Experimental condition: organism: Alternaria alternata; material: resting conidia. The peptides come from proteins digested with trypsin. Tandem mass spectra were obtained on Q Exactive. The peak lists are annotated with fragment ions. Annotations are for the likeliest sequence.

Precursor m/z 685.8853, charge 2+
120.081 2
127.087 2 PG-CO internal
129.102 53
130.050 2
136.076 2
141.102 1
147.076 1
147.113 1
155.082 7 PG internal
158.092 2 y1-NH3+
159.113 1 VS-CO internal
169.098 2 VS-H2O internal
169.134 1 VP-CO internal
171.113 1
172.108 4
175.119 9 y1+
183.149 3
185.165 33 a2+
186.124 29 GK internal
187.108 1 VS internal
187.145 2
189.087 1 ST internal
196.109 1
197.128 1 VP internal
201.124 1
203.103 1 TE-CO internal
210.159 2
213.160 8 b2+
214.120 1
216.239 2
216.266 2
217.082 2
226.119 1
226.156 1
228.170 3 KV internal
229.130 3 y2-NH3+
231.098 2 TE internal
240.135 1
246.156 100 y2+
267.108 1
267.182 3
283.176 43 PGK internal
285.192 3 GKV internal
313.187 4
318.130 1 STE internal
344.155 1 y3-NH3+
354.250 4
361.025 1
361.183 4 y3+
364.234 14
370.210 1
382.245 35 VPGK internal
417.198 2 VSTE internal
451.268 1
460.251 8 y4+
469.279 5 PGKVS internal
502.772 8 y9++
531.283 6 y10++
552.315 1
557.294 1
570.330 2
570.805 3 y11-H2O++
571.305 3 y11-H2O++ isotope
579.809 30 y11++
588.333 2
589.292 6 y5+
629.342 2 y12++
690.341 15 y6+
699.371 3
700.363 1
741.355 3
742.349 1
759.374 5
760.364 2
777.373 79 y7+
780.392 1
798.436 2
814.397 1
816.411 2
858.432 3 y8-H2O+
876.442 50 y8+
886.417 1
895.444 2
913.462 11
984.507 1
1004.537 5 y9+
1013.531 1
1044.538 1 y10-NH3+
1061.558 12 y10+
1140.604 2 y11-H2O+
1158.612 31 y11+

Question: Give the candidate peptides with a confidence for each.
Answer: IVPGKVSTEVDAR
Certainty: secure, 99%

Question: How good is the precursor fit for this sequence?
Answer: -0.4 ppm, based on a calculated m/z of 685.8855.

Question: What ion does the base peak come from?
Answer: The peak at m/z 246.156 belongs to y2+, i.e. the last 2 residues (AR), charge 1+.